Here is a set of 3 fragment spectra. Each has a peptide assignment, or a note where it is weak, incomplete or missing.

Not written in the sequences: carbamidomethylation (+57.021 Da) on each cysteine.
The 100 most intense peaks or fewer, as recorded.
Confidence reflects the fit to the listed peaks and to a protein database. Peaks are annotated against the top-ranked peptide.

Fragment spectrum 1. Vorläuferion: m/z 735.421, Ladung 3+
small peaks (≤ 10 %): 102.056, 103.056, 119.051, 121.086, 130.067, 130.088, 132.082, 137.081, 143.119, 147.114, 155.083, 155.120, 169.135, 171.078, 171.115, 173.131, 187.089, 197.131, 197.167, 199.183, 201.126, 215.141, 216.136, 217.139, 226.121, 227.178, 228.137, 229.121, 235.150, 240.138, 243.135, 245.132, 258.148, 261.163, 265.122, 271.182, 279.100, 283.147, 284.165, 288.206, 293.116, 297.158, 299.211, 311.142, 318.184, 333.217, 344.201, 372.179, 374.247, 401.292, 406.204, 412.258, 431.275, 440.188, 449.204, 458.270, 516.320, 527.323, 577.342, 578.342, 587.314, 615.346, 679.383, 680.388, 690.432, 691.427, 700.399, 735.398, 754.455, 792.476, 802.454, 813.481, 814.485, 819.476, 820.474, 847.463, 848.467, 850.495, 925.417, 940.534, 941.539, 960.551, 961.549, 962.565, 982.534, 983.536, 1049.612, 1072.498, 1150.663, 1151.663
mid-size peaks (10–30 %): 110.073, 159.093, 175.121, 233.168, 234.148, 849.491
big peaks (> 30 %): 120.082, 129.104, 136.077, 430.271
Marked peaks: no assignments
Suggested sequence: unknown

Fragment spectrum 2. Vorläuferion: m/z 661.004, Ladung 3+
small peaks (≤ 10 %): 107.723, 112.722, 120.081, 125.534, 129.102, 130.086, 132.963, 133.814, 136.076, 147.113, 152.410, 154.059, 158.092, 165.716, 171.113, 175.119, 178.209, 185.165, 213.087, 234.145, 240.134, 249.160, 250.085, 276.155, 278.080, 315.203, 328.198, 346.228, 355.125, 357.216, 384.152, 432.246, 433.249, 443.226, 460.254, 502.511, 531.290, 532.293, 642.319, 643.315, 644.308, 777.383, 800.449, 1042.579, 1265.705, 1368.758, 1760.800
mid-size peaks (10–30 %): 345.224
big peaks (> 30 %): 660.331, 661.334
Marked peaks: no assignments
Suggested sequence: no reliable match

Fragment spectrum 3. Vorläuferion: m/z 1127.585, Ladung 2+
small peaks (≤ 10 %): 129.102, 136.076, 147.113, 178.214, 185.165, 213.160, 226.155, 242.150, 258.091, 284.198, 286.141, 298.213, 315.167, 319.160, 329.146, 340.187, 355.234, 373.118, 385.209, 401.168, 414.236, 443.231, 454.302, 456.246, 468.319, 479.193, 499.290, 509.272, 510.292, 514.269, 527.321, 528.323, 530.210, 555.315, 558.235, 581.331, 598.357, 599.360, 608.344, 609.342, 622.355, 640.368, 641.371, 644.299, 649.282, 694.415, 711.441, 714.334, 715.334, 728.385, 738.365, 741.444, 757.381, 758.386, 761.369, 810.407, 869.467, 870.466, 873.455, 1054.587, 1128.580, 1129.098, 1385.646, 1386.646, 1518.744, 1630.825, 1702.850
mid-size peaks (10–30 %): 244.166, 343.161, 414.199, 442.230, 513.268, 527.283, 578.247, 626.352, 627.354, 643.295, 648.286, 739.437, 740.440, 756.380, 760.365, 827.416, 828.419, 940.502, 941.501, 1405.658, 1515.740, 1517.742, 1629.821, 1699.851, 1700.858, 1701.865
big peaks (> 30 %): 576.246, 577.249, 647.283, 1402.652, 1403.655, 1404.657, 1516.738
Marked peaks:
ion	m/z
y1	147.113
y3	319.160
y4	479.193
y5	576.246
y6	647.283
y7	760.365
y8	873.455
y13	1402.652
y14	1515.740
y16	1699.851
b2	213.160
b4	385.209
b5	442.230
b6	555.315
b7	626.352
b8	739.437
y1-H2O	129.102
y5-H2O	558.235
b7-H2O	608.344
a2	185.165
a5	414.236
a6	527.321
a7	598.357
a8	711.441
internal GIA	242.150
internal DGI	286.141
internal IAI	298.213
internal VGDG	329.146
internal GDGI	343.161
internal GIAI	355.234
internal PCD	373.118
internal PTSN[+0.9840]	401.168
internal PTSN[+0.9840]E	530.210
internal PTSN[+0.9840]EL	643.295
b5+i	443.231
a6+i	528.323
y5+i	577.249
y5+2i	578.247
a7+i	599.360
b7-H2O+i	609.342
b7+i	627.354
internal PTSN[+0.9840]EL+i	644.299
y6+i	648.286
y6+2i	649.282
b8+i	740.440
b8+2i	741.444
y7+i	761.369
y16+i	1700.858
y16+2i	1701.865
y16+3i	1702.850
Suggested sequence: IVGDGIAILPTSN[+0.9840]ELLAPCDGK [very strong]

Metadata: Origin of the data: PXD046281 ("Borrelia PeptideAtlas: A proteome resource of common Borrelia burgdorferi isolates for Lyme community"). Derived from Borreliella burgdorferi. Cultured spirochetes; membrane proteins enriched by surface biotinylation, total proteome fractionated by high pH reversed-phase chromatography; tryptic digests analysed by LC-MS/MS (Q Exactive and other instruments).